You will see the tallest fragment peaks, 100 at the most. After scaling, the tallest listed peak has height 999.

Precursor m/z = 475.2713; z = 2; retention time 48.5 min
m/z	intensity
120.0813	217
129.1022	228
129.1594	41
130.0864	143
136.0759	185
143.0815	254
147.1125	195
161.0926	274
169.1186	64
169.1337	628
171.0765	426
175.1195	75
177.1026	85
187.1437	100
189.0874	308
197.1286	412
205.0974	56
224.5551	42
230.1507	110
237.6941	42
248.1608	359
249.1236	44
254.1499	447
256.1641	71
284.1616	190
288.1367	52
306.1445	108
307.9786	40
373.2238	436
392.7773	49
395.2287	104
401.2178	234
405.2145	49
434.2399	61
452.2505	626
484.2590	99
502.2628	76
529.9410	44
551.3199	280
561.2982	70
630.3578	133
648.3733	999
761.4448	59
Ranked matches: {"STIPVGFTK": 0.99}
Modifications: none | Calculated monoisotopic mass: 948.5280 Da | Precursor error: +0.0 ppm | Intensity explained: 80% | Backbone bonds with an ion: 7 of 8 | Protein match: UDP-glucose 6-dehydrogenase (ugd, B4F145) | Protein's organism: Proteus mirabilis | Order taken from the database: S1-T2
Labelled peaks:
120.0813,imm(F)
129.1022,y1-H2O
130.0864,y1-NH3
147.1125,y1
161.0926,a2
169.1337,internal PV-CO
171.0765,b2-H2O
177.1026,internal GF-CO
189.0874,b2
197.1286,internal PV
205.0974,internal GF
230.1507,y2-H2O
248.1608,y2
249.1236,internal FT
254.1499,internal PVG
284.1616,b3-H2O
288.1367,internal GFT-H2O
306.1445,internal GFT
395.2287,y3
401.2178,internal PVGF
405.2145,internal VGFT
434.2399,y4-H2O
452.2505,y4
502.2628,internal PVGFT
551.3199,y5
630.3578,y6-H2O
648.3733,y6

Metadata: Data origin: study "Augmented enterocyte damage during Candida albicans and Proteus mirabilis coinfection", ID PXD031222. Species listed for the study: Candida albicans and Proteus mirabilis HI4320. Sample details: strain: HI4320; medium: KBM cell culture medium; treatment: none (unconditioned medium); time: 5 h. Proteolysis: trypsin. Mass spectrometer used: Q Exactive HF.